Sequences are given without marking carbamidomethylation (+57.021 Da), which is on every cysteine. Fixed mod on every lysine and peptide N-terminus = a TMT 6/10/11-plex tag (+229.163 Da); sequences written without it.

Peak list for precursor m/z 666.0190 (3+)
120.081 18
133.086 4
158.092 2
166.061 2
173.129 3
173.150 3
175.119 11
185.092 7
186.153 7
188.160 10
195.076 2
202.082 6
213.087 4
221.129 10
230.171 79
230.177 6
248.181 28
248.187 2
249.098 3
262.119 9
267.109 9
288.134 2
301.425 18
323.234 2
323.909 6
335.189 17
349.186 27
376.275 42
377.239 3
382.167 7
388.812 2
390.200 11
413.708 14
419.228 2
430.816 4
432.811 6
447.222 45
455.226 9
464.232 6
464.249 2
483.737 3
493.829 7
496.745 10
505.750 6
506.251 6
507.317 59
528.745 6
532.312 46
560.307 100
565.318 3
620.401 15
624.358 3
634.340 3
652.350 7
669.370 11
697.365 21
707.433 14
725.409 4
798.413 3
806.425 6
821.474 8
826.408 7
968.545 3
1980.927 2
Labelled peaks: 120.08 imm F, 202.08 internal-NS, 230.17 tag ion, 249.10 internal-HE-H2O, 262.12 internal-FN, 267.11 internal-HE, 349.19 b4++, 376.28 y1, 390.20 b1, 413.71 b5++, 419.23 a2, 447.22 b2, 455.23 b6-H2O++, 464.23 b6++, 505.75 b7-H2O++, 506.25 b7-H2O++ isotope, 507.32 y2, 532.31 a3, 560.31 b3, 620.40 y3, 669.37 a4, 697.37 b4, 707.43 y4, 798.41 a5, 821.47 y5, 826.41 b5, 968.55 y6
Best candidate: CGIHETTFNSIMK (confident)
Modifications: only the fixed ones
Matched intensity: 72%
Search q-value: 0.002
Precursor neutral mass: 1995.035 Da
Order taken from the database: none

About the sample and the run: The sample was obtained from Mus musculus. Insoluble proteome of hippocampus from 12-month-old wild-type and N40K transgenic mice (splicing-related Alzheimer's disease model) was profiled to find protein changes in insoluble fractions. Samples were TMT-multiplexed and fractionated by basic pH reverse-phase chromatography before LC-MS/MS. Sample details: run type: fraction series; material: hippocampus; time: 12 months of age; extract: RIPA-insoluble fraction (8 M urea, 2% SDS); tmt mix: wild type and N40K transgenic; fraction: 15. Enzyme used for proteolysis: trypsin. Tandem mass spectra were obtained on Q Exactive HF by means of HCD fragmentation.